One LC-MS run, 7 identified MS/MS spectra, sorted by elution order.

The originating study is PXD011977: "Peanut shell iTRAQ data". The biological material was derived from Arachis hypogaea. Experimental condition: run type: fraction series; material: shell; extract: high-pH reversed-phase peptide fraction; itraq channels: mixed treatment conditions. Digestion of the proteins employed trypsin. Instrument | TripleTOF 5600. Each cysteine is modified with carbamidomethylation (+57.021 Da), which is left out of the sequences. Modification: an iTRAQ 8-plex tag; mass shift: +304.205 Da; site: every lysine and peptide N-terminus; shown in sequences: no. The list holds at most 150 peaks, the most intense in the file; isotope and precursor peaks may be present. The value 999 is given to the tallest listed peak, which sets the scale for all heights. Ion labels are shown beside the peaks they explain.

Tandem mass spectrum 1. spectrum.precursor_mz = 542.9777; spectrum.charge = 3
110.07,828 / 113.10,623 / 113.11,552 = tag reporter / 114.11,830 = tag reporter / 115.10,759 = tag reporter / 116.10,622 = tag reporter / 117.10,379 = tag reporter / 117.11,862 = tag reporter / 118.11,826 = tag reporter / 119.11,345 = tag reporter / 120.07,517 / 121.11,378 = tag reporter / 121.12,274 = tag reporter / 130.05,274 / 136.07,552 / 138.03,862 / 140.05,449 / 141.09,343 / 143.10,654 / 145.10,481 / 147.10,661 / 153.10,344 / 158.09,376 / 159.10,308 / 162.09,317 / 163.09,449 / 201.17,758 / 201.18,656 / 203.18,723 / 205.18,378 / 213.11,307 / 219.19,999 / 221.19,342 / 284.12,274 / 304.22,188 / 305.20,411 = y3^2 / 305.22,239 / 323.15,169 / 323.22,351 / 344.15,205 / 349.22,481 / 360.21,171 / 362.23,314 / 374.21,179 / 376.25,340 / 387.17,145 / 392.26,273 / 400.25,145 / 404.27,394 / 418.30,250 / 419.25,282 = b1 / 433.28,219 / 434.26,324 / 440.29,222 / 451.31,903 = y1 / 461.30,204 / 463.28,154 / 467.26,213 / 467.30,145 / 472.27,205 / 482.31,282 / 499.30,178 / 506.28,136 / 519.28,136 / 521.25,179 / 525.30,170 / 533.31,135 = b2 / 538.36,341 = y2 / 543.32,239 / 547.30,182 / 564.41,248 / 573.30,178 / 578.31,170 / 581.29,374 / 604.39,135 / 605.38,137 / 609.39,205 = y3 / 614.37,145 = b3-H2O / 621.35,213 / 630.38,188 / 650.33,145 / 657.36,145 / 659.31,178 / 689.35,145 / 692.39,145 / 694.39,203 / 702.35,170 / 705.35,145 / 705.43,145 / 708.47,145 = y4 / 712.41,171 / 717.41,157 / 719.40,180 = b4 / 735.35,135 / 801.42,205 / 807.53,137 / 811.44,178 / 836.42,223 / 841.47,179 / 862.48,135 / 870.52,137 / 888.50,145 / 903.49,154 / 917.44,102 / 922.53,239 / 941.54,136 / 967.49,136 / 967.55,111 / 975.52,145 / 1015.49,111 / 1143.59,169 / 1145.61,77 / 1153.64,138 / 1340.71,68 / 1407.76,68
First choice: NNVSAEVASK
Probability: 90%
Matched intensity: 25% | Bonds covered: 7 of 9 | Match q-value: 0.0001

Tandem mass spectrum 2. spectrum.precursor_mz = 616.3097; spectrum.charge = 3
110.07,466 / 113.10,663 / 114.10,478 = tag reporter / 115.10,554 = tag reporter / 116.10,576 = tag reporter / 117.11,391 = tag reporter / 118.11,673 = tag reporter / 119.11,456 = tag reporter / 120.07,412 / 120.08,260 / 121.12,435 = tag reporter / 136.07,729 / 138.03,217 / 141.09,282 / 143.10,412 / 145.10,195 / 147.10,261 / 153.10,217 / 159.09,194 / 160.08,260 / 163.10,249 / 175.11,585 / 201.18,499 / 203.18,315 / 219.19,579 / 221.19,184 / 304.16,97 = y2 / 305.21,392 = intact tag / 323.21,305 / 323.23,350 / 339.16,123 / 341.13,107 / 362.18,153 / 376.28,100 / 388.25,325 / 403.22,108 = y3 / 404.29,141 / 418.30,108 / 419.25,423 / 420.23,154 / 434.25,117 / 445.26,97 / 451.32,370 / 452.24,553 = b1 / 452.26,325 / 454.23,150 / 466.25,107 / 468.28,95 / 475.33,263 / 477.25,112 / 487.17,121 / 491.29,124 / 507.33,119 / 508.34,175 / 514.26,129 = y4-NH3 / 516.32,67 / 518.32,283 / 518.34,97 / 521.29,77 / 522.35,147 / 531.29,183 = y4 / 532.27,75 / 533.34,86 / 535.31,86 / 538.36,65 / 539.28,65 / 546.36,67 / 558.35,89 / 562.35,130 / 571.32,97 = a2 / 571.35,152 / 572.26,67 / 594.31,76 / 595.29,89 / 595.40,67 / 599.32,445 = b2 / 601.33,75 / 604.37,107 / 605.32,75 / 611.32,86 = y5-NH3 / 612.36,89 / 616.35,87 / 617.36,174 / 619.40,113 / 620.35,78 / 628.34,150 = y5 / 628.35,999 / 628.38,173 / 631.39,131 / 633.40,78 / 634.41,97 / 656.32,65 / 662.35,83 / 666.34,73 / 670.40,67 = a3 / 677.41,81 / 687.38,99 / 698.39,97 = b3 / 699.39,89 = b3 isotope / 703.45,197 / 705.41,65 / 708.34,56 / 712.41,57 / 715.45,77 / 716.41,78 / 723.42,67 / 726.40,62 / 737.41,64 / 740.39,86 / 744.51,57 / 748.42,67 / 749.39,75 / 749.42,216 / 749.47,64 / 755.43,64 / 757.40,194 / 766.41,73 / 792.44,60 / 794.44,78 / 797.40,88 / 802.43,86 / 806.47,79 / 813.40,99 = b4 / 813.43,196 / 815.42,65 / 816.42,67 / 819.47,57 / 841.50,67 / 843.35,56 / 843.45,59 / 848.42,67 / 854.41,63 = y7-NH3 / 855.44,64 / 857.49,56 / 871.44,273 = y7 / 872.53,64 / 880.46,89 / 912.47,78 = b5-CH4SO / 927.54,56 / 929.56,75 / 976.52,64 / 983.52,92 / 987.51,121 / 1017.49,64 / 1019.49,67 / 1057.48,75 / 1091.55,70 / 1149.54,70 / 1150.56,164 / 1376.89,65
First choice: M[Oxidation]FVDYNEPQVER
Probability: 90%
Matched intensity: 25% | Bonds covered: 9 of 11 | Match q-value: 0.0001 | Protein: Aconitate hydratase (Ahy_Scaffold1g107159, A0A444WUR2) | Position in protein: 348-359

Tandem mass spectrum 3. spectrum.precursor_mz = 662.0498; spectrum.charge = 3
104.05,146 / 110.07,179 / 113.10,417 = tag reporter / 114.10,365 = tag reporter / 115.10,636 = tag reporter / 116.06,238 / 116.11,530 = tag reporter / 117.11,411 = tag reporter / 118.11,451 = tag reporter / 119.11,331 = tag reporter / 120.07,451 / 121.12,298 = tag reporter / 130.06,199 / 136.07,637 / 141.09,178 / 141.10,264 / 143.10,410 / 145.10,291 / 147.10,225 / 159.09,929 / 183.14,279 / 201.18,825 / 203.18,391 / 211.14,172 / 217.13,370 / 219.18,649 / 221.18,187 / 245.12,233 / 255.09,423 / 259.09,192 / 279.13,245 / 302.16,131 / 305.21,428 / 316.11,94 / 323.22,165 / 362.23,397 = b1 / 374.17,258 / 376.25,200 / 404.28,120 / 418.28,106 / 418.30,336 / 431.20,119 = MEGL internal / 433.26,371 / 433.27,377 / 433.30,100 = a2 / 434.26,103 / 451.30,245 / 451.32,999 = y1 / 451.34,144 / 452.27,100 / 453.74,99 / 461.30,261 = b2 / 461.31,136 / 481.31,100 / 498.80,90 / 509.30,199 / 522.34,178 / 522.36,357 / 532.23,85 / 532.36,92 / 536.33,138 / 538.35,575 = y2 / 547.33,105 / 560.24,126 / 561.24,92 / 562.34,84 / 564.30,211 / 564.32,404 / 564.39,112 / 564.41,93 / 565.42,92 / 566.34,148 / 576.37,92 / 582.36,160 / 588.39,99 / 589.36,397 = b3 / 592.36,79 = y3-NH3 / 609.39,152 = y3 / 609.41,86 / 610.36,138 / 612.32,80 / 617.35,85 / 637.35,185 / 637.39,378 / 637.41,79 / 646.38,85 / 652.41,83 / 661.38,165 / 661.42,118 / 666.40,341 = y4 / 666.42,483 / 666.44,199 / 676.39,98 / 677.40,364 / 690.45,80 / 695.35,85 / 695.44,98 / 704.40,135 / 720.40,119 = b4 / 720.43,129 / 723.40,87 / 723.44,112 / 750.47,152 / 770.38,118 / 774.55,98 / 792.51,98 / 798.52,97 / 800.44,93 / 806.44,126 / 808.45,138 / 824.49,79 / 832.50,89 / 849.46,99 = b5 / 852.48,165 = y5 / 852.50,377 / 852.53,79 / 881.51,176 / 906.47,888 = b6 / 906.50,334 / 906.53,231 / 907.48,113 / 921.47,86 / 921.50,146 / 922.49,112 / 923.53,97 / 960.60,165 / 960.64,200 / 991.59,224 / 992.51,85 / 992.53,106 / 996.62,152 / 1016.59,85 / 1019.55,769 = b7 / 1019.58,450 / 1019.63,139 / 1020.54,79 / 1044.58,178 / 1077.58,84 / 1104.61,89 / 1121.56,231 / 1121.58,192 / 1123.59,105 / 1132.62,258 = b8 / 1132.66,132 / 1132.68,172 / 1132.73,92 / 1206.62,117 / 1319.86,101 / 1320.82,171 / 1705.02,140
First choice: GVQMEGLLWGASK
Probability: 99%
Matched intensity: 27% | Bonds covered: 12 of 12 | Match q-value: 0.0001

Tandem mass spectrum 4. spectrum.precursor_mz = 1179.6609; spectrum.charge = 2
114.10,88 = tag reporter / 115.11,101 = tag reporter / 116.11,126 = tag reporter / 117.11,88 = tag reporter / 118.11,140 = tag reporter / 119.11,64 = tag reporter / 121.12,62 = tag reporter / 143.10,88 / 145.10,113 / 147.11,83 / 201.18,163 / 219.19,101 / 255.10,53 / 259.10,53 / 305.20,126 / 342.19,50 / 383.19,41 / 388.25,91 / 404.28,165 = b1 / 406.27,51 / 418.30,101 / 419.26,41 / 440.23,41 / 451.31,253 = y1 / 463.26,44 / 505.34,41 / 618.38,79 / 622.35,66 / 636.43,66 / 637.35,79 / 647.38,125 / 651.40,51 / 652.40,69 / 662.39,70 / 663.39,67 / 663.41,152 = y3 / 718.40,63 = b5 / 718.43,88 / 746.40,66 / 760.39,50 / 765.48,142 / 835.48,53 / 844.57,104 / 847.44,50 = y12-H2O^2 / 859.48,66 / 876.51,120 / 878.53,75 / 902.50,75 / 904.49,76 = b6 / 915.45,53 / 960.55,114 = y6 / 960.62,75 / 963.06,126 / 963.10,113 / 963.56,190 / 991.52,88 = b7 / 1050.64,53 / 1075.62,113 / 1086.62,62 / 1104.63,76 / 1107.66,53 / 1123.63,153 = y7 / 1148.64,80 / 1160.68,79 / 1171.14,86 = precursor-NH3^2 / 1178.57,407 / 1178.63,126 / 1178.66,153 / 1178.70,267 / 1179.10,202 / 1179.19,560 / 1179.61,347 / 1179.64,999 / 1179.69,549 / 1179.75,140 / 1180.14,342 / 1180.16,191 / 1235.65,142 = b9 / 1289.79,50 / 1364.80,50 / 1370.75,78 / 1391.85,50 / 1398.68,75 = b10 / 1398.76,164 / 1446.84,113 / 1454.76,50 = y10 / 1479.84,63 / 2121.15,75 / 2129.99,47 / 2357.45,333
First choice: VGADAWSLMYPSIPDK
Probability: 99%
Matched intensity: 19% | Bonds covered: 8 of 15 | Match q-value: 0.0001

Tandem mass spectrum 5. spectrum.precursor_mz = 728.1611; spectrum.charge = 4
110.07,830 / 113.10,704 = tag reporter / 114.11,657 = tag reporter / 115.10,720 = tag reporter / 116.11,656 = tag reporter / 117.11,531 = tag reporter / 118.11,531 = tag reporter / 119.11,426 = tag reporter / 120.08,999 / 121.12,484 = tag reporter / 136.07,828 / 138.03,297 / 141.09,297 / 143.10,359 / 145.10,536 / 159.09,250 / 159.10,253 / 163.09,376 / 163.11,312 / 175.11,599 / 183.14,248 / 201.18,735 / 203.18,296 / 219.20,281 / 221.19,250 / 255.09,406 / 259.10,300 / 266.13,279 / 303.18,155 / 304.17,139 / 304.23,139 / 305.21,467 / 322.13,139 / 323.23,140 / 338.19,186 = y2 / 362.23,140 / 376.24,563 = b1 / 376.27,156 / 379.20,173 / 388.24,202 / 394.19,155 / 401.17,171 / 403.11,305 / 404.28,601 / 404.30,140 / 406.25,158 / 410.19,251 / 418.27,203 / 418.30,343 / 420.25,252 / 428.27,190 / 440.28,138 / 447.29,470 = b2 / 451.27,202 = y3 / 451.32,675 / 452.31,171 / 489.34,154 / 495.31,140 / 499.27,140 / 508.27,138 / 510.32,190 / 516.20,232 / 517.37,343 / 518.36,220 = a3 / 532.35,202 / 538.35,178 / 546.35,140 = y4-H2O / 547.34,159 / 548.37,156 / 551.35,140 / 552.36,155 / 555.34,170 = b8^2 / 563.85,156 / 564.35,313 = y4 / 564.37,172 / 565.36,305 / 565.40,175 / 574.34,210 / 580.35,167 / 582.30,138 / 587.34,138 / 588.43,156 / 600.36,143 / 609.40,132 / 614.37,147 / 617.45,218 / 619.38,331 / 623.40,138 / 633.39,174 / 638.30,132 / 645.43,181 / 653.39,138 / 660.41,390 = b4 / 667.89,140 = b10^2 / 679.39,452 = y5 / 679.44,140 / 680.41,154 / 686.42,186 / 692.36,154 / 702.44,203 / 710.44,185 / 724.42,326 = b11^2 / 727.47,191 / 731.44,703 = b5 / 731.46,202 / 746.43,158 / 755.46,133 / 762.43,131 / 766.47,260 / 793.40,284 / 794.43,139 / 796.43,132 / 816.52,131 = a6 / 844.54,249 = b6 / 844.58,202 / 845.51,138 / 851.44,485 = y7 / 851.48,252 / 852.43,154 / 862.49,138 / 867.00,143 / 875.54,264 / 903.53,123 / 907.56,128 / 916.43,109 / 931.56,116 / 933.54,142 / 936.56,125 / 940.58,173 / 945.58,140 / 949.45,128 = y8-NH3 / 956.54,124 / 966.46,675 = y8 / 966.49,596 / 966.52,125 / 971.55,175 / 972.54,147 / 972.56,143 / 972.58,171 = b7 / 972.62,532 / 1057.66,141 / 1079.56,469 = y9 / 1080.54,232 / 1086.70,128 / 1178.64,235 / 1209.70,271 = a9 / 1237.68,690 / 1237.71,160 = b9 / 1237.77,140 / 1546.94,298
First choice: AAVNALQHQPIVNAVIDGDDIIYR
Probability: 99%
Matched intensity: 29% | Bonds covered: 17 of 23 | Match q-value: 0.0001

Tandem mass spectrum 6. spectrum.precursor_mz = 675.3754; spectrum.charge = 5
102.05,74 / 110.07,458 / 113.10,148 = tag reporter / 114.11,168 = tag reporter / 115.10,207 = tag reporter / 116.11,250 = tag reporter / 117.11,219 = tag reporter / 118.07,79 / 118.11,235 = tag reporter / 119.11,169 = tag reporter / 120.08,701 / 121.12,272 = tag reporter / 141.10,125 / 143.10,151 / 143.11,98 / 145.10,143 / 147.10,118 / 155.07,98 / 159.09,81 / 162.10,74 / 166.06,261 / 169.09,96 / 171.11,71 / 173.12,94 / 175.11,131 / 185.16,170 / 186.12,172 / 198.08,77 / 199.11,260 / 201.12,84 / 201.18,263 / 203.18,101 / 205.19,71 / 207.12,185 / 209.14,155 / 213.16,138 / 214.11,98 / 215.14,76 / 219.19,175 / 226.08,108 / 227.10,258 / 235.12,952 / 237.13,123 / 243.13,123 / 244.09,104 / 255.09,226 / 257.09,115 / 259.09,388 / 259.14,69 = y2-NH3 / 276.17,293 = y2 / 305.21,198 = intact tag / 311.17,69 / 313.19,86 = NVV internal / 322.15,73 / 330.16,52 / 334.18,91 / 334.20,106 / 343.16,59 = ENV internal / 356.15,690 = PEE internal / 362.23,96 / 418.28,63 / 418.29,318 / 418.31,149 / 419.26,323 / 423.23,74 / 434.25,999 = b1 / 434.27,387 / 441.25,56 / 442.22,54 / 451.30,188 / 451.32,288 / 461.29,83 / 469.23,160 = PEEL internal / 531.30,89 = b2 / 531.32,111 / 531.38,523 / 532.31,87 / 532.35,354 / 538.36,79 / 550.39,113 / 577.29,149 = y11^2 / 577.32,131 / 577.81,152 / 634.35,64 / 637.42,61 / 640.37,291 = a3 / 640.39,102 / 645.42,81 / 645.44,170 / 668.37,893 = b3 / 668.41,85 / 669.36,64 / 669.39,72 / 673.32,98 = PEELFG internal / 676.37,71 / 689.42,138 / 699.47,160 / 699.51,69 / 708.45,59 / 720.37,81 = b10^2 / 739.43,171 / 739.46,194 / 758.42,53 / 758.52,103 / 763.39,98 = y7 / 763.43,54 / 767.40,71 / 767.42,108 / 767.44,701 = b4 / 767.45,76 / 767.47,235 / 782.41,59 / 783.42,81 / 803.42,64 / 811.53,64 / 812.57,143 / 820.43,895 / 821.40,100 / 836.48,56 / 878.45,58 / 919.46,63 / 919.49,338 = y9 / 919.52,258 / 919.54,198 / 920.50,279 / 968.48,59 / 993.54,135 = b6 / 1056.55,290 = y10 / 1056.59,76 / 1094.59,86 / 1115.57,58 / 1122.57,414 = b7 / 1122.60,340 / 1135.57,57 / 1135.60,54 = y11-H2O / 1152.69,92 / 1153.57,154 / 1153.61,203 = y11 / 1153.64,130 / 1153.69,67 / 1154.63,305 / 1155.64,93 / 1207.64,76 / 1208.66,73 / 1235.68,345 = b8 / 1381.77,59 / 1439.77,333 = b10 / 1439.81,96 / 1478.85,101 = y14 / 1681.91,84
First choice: EPHVPEELFGLENVVLLPHVGSATVETR
Probability: 99%
Matched intensity: 33% | Bonds covered: 14 of 27 | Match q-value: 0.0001

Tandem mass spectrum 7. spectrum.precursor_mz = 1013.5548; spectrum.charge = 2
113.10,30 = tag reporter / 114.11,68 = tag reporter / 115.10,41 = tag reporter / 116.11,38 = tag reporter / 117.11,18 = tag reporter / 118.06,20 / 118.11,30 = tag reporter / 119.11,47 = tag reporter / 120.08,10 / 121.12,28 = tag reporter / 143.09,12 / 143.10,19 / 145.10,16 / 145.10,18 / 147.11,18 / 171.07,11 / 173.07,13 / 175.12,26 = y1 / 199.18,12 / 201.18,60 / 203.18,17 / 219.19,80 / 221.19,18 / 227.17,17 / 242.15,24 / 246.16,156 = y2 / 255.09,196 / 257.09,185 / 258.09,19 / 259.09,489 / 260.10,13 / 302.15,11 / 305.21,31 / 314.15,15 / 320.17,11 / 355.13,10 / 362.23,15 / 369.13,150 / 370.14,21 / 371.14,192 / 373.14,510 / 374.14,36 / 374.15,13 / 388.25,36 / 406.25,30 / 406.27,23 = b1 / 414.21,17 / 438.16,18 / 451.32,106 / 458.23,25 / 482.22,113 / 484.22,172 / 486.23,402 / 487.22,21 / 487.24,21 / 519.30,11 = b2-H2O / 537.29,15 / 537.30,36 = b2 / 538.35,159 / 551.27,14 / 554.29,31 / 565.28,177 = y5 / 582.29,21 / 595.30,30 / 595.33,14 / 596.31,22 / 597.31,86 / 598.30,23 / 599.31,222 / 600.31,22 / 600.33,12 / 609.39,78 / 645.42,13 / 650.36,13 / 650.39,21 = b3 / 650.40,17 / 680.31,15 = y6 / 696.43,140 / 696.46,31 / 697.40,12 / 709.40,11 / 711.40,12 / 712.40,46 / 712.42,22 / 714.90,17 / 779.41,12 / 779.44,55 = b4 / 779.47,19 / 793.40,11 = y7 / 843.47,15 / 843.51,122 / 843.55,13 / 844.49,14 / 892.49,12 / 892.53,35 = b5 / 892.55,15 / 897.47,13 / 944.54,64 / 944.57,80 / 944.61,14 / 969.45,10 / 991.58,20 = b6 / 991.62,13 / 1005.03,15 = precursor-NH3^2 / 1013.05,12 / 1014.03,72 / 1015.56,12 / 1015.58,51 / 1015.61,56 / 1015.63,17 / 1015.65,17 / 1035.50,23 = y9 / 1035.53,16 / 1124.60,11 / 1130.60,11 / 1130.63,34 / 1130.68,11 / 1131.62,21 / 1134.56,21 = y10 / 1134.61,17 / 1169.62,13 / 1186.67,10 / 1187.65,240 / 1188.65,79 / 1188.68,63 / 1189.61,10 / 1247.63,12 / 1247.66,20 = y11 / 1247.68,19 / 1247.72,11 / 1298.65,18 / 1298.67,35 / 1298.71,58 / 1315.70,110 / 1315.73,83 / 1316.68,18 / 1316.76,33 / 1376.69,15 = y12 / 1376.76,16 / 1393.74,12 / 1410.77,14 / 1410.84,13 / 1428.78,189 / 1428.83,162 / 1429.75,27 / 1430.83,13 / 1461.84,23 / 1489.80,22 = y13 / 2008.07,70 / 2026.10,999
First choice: TMLEIVNQLDGFDAR
Probability: 90%
Matched intensity: 12% | Bonds covered: 11 of 14 | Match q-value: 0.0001